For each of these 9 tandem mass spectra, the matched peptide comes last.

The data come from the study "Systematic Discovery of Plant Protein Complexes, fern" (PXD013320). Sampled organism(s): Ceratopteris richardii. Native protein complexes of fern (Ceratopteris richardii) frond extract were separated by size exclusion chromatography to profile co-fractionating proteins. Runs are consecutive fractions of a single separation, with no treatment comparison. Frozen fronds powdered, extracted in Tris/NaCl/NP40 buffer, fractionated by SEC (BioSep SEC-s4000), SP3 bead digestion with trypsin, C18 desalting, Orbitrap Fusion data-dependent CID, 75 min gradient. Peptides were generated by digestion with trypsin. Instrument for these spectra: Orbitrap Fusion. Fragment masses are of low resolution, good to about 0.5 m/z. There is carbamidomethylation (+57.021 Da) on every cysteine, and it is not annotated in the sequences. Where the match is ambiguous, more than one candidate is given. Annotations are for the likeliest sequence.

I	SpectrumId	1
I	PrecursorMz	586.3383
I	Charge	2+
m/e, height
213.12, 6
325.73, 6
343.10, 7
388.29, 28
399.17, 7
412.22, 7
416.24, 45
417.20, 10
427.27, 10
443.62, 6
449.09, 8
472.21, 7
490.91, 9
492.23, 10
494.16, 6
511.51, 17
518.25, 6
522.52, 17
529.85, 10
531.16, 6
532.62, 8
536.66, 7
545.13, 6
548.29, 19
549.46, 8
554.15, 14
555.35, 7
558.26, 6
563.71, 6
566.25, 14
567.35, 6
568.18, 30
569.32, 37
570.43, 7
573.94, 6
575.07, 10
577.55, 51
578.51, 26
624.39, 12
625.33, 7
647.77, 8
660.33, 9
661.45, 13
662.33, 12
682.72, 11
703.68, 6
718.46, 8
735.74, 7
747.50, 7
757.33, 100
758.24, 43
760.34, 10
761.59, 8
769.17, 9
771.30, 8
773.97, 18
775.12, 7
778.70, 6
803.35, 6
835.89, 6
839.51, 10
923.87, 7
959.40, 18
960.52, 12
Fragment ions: 213.12: b_2 | 412.22: b_4 | 494.16: b_5-NH3 | 511.51: b_5 | 531.16: y_5-NH3 | 548.29: y_5 | 549.46: y_5 M+1 | 577.55: p-H2O^2 | 624.39: b_6 | 625.33: b_6 M+1 | 661.45: y_6 | 760.34: y_7 | 959.40: y_9 | 960.52: y_9 M+1
Plausible peptides:
1. VIAQVLGQDTK, probability 99%
Neutral mass: 1170.662 Da | Residues whose order the peaks leave open: V1-I2, A3-Q4, G7-K11

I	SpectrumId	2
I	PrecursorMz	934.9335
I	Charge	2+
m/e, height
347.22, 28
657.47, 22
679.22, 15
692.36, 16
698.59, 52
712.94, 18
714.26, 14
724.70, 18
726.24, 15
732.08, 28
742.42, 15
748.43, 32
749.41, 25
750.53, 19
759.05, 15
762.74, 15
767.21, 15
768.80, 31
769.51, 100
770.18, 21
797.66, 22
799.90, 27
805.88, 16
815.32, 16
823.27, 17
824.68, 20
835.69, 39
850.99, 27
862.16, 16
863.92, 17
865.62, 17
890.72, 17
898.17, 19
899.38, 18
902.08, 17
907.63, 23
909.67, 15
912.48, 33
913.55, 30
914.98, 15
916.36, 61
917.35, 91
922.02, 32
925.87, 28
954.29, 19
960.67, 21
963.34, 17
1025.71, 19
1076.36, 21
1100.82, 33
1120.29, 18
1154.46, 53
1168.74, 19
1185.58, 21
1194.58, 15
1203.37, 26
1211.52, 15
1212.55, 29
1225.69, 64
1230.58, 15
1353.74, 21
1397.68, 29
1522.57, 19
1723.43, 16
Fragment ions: 347.22: y_3 | 692.36: y_6 | 749.41: y_7 | 912.48: y_8 | 925.87: p-H2O^2 | 1154.46: y_10 | 1397.68: y_12 | 1522.57: b_14
Plausible peptides:
1. EAAEANEELYGTMLAEK, probability 90%
Neutral mass: 1867.852 Da | Residues whose order the peaks leave open: E1-A5, N6-E7, E8-L9, T12-L14, A15-K17

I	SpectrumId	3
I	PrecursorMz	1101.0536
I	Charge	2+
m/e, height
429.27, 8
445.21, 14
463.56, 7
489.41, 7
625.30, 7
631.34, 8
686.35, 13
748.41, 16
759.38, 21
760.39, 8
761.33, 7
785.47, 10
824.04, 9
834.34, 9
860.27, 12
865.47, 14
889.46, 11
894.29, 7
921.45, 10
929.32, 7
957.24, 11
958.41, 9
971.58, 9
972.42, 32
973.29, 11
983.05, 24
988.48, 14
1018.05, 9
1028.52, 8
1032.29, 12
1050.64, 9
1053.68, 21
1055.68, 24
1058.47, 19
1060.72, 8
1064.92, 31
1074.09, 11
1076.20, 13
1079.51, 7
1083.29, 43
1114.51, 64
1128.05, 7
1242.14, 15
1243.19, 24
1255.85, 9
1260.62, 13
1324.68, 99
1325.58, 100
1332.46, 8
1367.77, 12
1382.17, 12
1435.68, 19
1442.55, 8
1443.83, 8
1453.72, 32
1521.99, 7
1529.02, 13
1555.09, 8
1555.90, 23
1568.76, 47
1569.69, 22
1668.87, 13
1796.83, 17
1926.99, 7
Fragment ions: 748.41: b_7 | 759.38: y_6 | 760.39: y_6 M+1 | 834.34: y_14^2 or b_15^2 | 972.42: y_16^2 | 1114.51: y_9 | 1324.68: y_11 | 1325.58: y_11 M+1 | 1435.68: y_12-H2O | 1453.72: y_12 | 1568.76: y_13 | 1569.69: y_13 M+1 | 1796.83: b_16 | 1926.99: y_16-NH3
Plausible peptides:
1. ASVYLVDEPLPEEPKEETR, probability 90%
Neutral mass: 2200.093 Da | Residues whose order the peaks leave open: A1-V3, Y4-V6, P9-L10, P11-E13, P14-E16, E17-R19

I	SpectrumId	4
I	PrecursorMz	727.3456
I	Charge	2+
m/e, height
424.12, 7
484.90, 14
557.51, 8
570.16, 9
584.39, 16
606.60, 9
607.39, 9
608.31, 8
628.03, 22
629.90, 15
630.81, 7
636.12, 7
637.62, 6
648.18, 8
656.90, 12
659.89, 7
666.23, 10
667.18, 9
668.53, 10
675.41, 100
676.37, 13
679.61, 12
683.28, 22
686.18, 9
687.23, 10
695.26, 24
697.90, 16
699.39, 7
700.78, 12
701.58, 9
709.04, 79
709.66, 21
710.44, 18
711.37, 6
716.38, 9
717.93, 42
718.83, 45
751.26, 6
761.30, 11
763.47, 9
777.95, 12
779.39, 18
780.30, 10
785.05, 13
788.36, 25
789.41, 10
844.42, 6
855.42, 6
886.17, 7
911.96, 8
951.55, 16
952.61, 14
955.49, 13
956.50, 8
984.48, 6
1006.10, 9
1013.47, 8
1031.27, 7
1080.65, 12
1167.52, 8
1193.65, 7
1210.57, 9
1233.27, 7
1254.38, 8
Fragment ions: 606.60: y_11^2 | 666.23: b_5 | 675.41: y_7 | 676.37: y_7 M+1 | 718.83: p-H2O^2 | 779.39: b_6 | 780.30: b_6 M+1 | 788.36: y_8 | 789.41: y_8 M+1 | 951.55: y_9 | 1080.65: y_10 | 1193.65: y_11-H2O
Plausible peptides:
1. ELMEYLPMGGSAR, probability 90%
Neutral mass: 1452.677 Da | Residues whose order the peaks leave open: E1-L2, P7-R13

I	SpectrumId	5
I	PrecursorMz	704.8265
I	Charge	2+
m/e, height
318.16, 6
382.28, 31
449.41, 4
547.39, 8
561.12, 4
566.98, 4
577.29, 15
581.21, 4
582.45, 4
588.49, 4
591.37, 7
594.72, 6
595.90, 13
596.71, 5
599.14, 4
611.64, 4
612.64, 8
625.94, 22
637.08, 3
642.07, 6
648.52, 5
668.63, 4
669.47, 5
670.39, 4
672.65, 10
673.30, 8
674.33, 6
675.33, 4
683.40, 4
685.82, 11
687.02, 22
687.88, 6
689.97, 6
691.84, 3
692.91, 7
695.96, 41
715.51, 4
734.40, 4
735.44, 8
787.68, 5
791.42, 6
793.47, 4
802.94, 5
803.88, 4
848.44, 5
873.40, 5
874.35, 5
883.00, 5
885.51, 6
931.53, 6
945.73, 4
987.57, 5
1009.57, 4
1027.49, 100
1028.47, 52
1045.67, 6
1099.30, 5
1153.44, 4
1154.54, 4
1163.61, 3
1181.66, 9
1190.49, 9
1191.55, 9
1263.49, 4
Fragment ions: 382.28: b_3 | 595.90: y_9^2 | 695.96: p-H2O^2 | 1009.57: y_8-H2O | 1027.49: y_8 | 1028.47: y_8 M+1 | 1190.49: y_9 | 1191.55: y_9 M+1
Plausible peptides:
1. M(+15.99)AYPSQYELYK, probability 90%
Neutral mass: 1407.638 Da | Residues whose order the peaks leave open: M1-A2, P4-K11

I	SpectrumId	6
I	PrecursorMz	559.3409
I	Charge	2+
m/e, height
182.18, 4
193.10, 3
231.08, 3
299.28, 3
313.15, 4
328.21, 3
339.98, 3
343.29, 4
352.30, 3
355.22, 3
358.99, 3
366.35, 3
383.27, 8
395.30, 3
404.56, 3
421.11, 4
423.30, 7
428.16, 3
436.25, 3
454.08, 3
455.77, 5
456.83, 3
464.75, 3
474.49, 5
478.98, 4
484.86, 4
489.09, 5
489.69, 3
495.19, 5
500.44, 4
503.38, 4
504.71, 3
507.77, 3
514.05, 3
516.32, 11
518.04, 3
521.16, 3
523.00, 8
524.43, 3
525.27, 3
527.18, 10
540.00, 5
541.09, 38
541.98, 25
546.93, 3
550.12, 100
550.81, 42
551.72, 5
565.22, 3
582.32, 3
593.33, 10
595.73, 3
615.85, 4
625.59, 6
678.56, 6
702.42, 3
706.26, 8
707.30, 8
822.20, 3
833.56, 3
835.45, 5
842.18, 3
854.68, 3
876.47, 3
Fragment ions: 299.28: b_3 | 395.30: b_4-NH3 | 423.30: y_3 | 550.12: p-H2O^2 | 582.32: b_6 | 593.33: y_5 | 876.47: y_8
Plausible peptides:
1. QIGILGLFTR, probability 98%
Neutral mass: 1116.667 Da | Residues whose order the peaks leave open: Q1-I2, F8-R10

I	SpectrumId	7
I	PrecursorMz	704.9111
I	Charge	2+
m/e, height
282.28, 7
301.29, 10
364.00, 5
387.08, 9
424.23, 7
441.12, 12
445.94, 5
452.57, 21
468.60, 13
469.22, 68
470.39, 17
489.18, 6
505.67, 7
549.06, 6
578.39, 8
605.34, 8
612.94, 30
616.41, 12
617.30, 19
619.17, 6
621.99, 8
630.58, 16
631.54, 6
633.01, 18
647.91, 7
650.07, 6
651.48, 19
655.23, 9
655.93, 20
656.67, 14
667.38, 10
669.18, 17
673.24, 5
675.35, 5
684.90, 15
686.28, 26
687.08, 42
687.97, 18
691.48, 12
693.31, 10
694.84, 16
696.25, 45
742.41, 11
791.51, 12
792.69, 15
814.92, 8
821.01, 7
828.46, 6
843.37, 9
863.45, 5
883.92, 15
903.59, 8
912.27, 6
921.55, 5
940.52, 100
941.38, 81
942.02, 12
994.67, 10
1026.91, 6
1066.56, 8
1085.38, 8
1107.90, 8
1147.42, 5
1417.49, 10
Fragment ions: 441.12: a_5 | 469.22: b_5 | 470.39: b_5 M+1 | 489.18: y_5 | 617.30: y_6 | 696.25: p-H2O^2 | 792.69: b_8 | 843.37: y_8 | 903.59: b_9-NH3 | 940.52: y_9
Plausible peptides:
1. AGQLVPLLQQASAL, probability 90%
Neutral mass: 1407.808 Da | Residues whose order the peaks leave open: A1-V5, Q10-L14

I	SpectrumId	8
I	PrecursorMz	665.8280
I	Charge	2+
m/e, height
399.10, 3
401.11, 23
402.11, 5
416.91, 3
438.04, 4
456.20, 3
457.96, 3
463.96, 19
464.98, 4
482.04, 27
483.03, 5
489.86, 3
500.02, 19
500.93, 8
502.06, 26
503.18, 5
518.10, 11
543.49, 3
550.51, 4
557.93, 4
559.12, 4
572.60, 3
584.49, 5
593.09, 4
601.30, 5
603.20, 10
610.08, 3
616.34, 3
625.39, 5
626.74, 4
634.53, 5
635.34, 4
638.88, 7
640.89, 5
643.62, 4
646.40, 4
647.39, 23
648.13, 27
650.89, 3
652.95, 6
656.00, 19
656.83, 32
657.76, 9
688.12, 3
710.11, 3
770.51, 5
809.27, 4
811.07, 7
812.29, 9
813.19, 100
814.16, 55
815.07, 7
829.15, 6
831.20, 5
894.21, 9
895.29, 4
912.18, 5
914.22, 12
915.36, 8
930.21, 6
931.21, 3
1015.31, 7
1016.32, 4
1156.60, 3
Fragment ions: 401.11: y_3 | 402.11: y_3 M+1 | 416.91: b_4 | 500.02: b_5-H2O | 500.93: b_5-H2O M+1 | 502.06: y_4 | 503.18: y_4 M+1 | 518.10: b_5 | 572.60: y_10^2 | 603.20: y_5 | 656.83: p-H2O^2 | 710.11: b_7-H2O | 813.19: y_7 | 814.16: y_7 M+1 | 829.15: b_8 | 912.18: b_9-H2O | 914.22: y_8 | 915.36: y_8 M+1 | 930.21: b_9 | 931.21: b_9 M+1 | 1015.31: y_9 | 1016.32: y_9 M+1
Plausible peptides:
1. EGETTPLTTPER, probability 99%
Neutral mass: 1329.641 Da | Residues whose order the peaks leave open: E1-G2, P6-L7, P10-R12

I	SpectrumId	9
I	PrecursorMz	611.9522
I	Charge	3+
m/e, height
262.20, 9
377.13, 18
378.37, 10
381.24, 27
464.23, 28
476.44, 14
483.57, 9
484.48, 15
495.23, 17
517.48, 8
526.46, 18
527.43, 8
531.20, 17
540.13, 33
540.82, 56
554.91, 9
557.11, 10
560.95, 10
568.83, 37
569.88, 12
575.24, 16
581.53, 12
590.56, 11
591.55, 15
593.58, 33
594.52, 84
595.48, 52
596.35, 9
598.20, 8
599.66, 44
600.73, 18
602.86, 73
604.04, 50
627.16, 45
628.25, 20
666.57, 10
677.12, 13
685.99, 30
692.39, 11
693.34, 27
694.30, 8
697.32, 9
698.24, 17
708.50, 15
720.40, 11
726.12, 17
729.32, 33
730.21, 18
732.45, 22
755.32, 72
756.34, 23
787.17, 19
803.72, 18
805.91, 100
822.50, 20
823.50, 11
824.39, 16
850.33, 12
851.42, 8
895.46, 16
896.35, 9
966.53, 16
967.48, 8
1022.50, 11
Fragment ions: 262.20: y_2 | 377.13: y_3 | 464.23: y_4 | 540.13: b_10^2 | 568.83: b_11^2 | 627.16: y_5 | 628.25: y_5 M+1 | 685.99: b_13^2 | 698.24: y_6 | 729.32: b_14^2 | 755.32: y_7 | 756.34: y_7 M+1 | 787.17: b_15^2 | 966.53: b_9 | 967.48: b_9 M+1
Plausible peptides:
1. HYLSYTSGGLGAYSDSR, probability 90%
Neutral mass: 1832.835 Da | Residues whose order the peaks leave open: H1-G9, S16-R17